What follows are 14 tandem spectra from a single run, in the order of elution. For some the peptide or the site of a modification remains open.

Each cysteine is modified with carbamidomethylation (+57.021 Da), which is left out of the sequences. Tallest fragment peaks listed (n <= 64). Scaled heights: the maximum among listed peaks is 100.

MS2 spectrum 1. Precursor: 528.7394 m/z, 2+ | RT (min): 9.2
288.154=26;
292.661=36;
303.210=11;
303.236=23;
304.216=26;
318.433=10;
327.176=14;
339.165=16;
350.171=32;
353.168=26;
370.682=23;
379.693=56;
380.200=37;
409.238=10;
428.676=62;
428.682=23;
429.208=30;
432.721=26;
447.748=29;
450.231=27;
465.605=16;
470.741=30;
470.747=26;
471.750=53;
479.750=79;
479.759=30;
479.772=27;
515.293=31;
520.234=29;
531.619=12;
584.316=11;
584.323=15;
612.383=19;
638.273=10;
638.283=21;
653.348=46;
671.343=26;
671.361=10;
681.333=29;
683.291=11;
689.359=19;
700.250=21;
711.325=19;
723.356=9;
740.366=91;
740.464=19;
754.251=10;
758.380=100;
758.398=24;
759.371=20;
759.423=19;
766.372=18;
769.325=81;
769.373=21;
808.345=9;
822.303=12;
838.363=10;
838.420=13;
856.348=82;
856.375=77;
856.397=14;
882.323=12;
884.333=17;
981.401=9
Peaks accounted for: y2 +KR (303.210); y4 +PD (515.293); y6 +SS(ph) (769.325); y7 +S (856.348); y7^2 (428.682); b3 +SLS (288.154); b7 (754.251); y5-H3PO4 (584.316); y5-H3PO4^2 (292.661); y6-H3PO4 (671.343); y7-H3PO4 (758.380); y7-H3PO4^2 (379.693); precursor-H3PO4^2 (479.750); precursor-NH3^2 (520.234)
Match: SLSSS(ph)PDKR, probability 95%
Chemical formula: C39H70N13O19P; Calculated mass: 1055.4649 Da; Protein's organism: Homo sapiens

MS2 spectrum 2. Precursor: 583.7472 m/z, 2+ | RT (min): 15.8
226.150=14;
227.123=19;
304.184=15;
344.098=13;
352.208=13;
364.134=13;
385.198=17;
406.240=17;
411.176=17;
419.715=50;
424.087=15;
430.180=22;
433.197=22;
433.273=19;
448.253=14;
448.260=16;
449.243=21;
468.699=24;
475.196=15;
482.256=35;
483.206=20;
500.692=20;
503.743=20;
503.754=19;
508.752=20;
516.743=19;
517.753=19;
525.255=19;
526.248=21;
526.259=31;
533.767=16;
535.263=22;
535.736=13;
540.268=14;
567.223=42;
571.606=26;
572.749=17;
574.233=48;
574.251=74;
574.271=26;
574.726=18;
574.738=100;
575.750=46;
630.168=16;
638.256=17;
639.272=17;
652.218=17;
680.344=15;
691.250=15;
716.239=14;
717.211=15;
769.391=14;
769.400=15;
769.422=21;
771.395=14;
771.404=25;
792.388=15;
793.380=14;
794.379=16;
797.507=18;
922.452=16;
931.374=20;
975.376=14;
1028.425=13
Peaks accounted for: y4 (448.253); y7 +PSH (769.400); y7^2 (385.198); y8^2 +S(ph) (468.699); y8-H3PO4^2 (419.715); precursor-H2O^2 (574.738)
Match: ETS(ph)PSHPGFK, probability 85%
Chemical formula: C48H72N13O19P; Calculated mass: 1165.4805 Da; Protein's organism: Homo sapiens

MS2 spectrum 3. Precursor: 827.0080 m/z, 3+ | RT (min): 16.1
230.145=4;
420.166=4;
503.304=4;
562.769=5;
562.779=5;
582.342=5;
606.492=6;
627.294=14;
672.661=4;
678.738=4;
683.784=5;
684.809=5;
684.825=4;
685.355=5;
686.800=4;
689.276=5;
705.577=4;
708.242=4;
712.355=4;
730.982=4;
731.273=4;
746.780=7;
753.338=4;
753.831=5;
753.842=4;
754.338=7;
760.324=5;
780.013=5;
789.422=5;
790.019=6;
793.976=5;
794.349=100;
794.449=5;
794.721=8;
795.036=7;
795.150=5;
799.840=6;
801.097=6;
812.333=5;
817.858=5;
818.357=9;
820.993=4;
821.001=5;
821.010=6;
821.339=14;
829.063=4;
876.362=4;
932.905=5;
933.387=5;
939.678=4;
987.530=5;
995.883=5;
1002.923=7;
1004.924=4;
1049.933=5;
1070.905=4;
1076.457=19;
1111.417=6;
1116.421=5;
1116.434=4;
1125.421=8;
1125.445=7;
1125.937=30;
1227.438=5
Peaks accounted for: y11^2 (562.769); y12^2 +E (627.294); y13^2 +D (684.809); y14^2 +H (753.338); y15^2 +E (817.858); y20^2 (1125.445); b9 (1111.417); b12^2 +DEH (746.780); y19-H3PO4^2 (1002.923); y20-H3PO4^2 (1076.457); y20-H2O^2 (1116.434); precursor-H3PO4^3 (794.349); precursor-H2O^3 (821.001); precursor-NH3^3 (821.339); y14^2+i (753.842); y14^2+2i (754.338)
Match: TKFAS(ph)DDEHDEHDENGATGPVK, probability 90%
Chemical formula: C99H148N29O44P; Calculated mass: 2477.9973 Da; Protein's organism: Homo sapiens

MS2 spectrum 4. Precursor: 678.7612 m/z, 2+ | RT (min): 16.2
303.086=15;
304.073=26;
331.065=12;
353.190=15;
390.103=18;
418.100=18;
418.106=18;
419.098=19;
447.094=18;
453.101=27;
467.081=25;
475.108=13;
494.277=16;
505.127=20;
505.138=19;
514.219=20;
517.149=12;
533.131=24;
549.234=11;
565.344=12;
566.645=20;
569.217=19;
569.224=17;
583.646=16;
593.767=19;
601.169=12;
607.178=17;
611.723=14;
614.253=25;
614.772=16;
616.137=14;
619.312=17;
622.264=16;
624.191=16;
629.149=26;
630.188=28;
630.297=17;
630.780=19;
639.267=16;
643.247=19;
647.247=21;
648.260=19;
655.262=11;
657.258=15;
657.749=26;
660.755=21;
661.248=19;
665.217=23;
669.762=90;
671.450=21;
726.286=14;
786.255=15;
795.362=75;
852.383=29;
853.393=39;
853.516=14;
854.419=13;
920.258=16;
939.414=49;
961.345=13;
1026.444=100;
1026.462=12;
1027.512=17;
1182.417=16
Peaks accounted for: y4 (494.277); y7 +GED (795.362); y8 +G (852.383); y9 +S (939.414); y10 +S (1026.444); b2 +SY(ph) (331.065); b3 +S (418.100); b4 +S (505.138); b9 (920.258); b11 +YV (1182.417); b6-H2O (601.169); a3 (390.103); precursor-H2O^2 (669.762)
Match: SY(ph)SSGGEDGYVR, probability 98%
Chemical formula: C53H78N15O25P; Calculated mass: 1355.5031 Da; Protein's organism: Homo sapiens

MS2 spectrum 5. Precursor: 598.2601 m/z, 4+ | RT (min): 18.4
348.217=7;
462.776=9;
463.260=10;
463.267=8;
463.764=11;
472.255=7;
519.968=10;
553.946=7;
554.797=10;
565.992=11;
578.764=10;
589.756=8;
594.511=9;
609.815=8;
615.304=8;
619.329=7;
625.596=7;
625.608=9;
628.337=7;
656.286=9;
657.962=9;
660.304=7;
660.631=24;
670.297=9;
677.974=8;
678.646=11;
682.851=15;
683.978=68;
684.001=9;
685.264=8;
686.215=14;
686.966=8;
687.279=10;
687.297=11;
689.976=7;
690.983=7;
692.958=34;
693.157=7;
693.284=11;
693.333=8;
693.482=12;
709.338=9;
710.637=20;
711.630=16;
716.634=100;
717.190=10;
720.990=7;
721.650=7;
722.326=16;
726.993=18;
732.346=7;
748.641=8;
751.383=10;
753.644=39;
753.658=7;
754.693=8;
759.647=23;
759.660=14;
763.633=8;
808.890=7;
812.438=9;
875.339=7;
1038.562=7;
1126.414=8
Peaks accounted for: y8^2 (463.267); y15^3 (625.608); y17^3 +SD (692.958); y17^4 (519.968); y18^3 +A (716.634); y19^3 +E (759.647); y10-H3PO4^2 (554.797); y12-H3PO4^2 (682.851); y13-H3PO4^2 (751.383); y14-H3PO4^2 (808.890)
Match: LEASDCDHQQNS(ph)PTLERPGR, probability 90%
Chemical formula: C92H149N32O39PS; Calculated mass: 2389.0118 Da; Protein's organism: Homo sapiens

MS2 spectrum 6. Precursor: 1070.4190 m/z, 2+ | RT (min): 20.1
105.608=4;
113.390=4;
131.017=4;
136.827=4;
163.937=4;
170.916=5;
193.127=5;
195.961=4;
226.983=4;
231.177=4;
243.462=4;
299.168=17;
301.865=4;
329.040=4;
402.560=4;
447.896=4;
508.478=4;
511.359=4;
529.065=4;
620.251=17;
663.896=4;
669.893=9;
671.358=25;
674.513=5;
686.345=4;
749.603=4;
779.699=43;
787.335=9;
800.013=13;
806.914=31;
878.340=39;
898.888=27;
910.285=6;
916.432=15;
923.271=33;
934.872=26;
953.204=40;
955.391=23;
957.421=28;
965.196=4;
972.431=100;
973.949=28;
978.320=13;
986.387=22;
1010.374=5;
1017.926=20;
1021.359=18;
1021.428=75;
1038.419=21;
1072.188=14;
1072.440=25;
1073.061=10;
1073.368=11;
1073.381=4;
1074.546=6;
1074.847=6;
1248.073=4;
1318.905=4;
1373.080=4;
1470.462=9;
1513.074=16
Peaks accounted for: y5 (620.251); y7 +EE (878.340); b3 +VQA (299.168); b6 +MQI (671.358); precursor-H3PO4^2 (1021.428)
Match: VQAMQIS(ph)S(ph)EKEEDDNEK, probability 90%
Chemical formula: C79H132N22O41P2S; Calculated mass: 2138.8116 Da; Protein's organism: Homo sapiens

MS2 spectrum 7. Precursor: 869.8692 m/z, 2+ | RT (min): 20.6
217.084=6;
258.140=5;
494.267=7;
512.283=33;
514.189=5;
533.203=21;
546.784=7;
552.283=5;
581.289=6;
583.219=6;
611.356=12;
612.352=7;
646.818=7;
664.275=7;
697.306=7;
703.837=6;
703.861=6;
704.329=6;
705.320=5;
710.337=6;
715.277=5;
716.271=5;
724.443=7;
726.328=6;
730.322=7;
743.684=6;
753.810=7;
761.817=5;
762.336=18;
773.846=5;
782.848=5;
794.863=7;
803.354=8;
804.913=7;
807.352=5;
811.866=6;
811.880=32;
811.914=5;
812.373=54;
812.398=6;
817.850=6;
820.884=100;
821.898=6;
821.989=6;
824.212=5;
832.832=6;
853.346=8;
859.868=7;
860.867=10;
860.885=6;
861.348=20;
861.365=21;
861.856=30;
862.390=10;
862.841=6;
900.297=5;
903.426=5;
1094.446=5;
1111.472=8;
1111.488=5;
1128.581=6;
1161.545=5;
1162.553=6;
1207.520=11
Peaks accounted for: y4 (512.283); y5 +V (611.356); y6 +I (724.443); b2 +SE (217.084); y14-NH3^2 (817.850); b5-H3PO4 (514.189); b7-H3PO4 (715.277); precursor-H3PO4^2 (820.884); precursor-H2O^2 (860.867); precursor-NH3^2 (861.348); precursor-NH3^2+i (861.856)
Match: SENNS(ph)SNSDIVHVEK, probability 35%; SENNSS(ph)NSDIVHVEK, probability 25%; SENNSSNS(ph)DIVHVEK, probability 20%; S(ph)ENNSSNSDIVHVEK, probability 5%
Localization is not certain.
Protein's organism: Homo sapiens

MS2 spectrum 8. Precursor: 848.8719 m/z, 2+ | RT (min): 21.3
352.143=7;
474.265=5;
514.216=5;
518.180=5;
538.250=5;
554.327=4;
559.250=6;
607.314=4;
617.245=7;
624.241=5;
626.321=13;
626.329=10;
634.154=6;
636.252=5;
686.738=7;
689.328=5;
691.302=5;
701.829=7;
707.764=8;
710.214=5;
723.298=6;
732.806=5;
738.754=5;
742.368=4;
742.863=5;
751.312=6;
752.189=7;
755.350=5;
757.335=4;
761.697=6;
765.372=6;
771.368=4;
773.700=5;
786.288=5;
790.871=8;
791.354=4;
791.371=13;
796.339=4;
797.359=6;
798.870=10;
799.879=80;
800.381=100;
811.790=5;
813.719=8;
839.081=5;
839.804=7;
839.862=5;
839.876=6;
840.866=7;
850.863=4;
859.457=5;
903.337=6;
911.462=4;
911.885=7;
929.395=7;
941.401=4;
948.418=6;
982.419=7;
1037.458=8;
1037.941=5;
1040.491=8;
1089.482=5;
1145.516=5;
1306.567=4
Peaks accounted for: y4 (474.265); y8 (911.462); y11^2 +PSR (626.329); y13^2 +YS(ph) (791.354); b6 (786.288); y13-H3PO4^2 (742.368); precursor-H3PO4^2 (799.879); precursor-H2O^2 (839.862); y13-H3PO4^2+i (742.863); precursor-H3PO4^2+i (800.381)
Match: DYS(ph)PSRNPPEVEAR, probability 45%; DY(ph)SPSRNPPEVEAR, probability 40%; DYSPS(ph)RNPPEVEAR, probability 5%
Localization is not certain.
Protein's organism: Homo sapiens

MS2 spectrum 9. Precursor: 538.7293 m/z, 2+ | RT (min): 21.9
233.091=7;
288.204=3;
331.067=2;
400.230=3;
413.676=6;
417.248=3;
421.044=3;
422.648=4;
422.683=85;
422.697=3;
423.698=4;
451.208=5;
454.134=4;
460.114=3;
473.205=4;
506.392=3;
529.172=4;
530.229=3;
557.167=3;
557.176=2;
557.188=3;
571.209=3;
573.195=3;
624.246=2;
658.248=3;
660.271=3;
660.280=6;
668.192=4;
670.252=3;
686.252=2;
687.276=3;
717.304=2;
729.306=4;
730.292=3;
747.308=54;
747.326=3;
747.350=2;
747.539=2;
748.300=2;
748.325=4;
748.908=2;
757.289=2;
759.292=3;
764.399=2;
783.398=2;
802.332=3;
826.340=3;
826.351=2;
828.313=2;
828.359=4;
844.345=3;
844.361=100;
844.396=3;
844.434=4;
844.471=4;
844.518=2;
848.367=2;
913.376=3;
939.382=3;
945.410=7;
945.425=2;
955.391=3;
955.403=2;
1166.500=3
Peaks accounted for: y2 +IR (288.204); y3 +E (417.248); y4 +Y(ph) (660.280); y5 +S (747.308); y6 +P (844.361); y6^2 (422.683); y7 +T (945.410); y7^2 (473.205); b2 +MT (233.091); y5-H2O (729.306); y5-NH3 (730.292); y6-H2O (826.351); y6-H2O^2 (413.676); int SY(ph) (331.067); int SY(ph)E (460.114); int TPSY(ph) (529.172); int PSY(ph)E (557.167); int SY(ph)EI (573.195); int PSY(ph)EI (670.252)
Match: MTPSY(ph)EIR, probability 99%
Chemical formula: C43H70N11O17PS; Calculated mass: 1075.4409 Da; Protein's organism: Homo sapiens

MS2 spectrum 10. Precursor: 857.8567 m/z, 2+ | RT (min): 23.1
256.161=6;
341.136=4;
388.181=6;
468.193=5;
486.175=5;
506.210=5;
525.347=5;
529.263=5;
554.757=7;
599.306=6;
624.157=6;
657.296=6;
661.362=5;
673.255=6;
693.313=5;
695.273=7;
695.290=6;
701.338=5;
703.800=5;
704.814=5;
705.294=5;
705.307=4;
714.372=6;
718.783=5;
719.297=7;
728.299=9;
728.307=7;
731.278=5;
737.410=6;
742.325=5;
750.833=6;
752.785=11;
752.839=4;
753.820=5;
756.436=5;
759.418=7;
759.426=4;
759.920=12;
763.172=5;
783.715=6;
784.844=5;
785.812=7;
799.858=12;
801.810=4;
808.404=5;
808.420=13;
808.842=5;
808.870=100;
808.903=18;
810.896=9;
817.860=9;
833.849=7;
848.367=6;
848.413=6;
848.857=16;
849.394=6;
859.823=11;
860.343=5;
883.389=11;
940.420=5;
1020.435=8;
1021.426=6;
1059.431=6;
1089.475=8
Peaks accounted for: y5 (657.296); y7 +PE (883.389); y8 +H (1020.435); y12^2 (752.785); b6 (695.273); y12-H3PO4^2 (703.800); b10-H3PO4 (1089.475); precursor-H3PO4^2 (808.870); precursor-H2O^2 (848.857)
Match: LPS(ph)SETHPEESMYK, probability 35%; LPSSET(ph)HPEESMYK, probability 35%; LPSS(ph)ETHPEESMYK, probability 20%
Localization is not certain.
Protein's organism: Homo sapiens

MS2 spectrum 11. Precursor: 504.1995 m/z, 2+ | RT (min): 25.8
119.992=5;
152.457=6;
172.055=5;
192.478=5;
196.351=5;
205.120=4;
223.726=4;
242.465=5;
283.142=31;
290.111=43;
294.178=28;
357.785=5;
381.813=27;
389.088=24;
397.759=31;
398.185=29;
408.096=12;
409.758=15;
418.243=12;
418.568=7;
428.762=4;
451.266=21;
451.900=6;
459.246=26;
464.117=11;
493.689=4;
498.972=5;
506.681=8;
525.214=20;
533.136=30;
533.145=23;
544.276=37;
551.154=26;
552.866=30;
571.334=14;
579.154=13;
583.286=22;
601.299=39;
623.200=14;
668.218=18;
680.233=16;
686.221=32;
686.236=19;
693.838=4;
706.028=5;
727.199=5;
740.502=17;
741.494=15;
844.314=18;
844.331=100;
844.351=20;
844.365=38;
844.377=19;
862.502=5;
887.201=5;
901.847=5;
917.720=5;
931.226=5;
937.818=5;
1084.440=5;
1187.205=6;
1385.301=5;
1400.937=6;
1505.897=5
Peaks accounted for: y2 +FK (294.178); y4 +SY (544.276); y5 +G (601.299); b3 +Y(ph)YG (464.117); b4 +S (551.154); y5-H2O (583.286); b2-H2O (389.088); b4-H2O (533.145)
Match: Y(ph)YGSYFK, probability 60%; YY(ph)GSYFK, probability 40%
Localization is not certain.

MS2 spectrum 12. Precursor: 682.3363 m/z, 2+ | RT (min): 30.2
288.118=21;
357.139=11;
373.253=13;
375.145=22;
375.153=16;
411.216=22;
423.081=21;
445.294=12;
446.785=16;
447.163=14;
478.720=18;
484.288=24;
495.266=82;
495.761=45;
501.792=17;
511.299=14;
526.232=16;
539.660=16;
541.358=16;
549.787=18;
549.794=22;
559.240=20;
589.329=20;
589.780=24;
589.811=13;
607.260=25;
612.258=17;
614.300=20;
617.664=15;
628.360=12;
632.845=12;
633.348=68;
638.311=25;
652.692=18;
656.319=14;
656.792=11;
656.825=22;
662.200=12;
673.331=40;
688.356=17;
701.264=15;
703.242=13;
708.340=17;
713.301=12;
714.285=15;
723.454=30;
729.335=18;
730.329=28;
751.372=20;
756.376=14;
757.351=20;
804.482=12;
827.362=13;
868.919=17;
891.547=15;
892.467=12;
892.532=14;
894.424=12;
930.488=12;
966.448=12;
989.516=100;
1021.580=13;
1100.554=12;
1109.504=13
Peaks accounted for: y3 +VVR (373.253); y6 +S(ph)PA (708.340); y7^2 +L (411.216); y8 +A (892.467); y9 +P (989.516); y9^2 (495.266); b4 (375.153); b7 +PAL (656.319); y7-H3PO4 (723.454); y9-H3PO4 (891.547); y10-H2O (1100.554); b4-H2O (357.139); b7-H2O (638.311); precursor-H3PO4^2 (633.348); precursor-H2O^2 (673.331)
Match: TGSEPALS(ph)PAVVR, probability 90%
Chemical formula: C55H95N16O22P; Calculated mass: 1362.6544 Da; Protein's organism: Homo sapiens

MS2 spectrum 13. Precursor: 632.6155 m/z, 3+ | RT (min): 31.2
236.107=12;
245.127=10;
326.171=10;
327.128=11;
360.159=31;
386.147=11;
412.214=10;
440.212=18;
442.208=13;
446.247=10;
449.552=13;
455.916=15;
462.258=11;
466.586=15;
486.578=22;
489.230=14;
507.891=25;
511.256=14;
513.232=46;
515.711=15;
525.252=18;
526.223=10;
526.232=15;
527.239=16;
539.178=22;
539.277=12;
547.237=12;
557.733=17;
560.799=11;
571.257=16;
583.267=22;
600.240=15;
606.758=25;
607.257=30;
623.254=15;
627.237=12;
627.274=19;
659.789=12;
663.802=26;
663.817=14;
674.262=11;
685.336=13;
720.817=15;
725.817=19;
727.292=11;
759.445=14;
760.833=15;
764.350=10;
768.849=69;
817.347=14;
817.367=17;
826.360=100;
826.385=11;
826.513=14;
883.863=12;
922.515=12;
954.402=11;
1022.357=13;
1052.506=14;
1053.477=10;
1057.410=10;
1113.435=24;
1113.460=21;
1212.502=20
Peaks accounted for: y9 (1113.435); y10 +V (1212.502); y10^2 (606.758); y13^2 +PNI (768.849); y14^2 +D (826.360); b2 +IM (245.127); b3 +D (360.159); b5 +PN (571.257); b14-NH3^2 (817.347); int DPN (327.128); int DPNI (440.212); y10^2+i (607.257)
Match: IMDPNIVGSEHY(ph)DVAR, probability 90%
Chemical formula: C78H123N22O29PS; Calculated mass: 1894.8285 Da; Protein's organism: Homo sapiens

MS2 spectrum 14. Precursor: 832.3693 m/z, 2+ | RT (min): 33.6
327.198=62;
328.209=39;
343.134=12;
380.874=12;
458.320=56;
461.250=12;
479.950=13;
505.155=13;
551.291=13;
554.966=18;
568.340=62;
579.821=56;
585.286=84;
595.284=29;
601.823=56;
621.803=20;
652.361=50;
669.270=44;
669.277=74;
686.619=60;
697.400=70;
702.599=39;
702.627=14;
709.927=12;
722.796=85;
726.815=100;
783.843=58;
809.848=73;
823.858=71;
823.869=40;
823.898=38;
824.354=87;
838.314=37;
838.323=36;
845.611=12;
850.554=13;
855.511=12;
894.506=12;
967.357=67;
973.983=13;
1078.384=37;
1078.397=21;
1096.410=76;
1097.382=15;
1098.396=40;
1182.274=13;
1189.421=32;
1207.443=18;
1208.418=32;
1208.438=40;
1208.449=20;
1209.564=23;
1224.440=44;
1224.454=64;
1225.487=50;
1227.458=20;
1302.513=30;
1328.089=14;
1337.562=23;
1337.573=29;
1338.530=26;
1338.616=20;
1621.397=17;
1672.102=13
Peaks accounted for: y4 (595.284); y5 +Y(ph) (838.314); y6 +E (967.357); y7 +E (1096.410); y8 +Q (1224.454); y9 +I (1337.562); y9^2 (669.277); b3 +VNI (327.198); b5 +IQ (568.340); b6 +E (697.400); y7-H2O (1078.384); y8-NH3 (1207.443); precursor-NH3^2 (823.858); precursor-NH3^2+i (824.354); y8-NH3+i (1208.449)
Match: VNIIQEEY(ph)QEYR, probability 98%
Chemical formula: C70H107N18O27P; Calculated mass: 1662.7291 Da; Protein's organism: Homo sapiens

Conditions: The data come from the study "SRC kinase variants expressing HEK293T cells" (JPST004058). Species: Homo sapiens. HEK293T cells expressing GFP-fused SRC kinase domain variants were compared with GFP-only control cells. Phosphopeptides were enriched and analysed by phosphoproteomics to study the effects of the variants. The protein sample was treated with trypsin for digestion.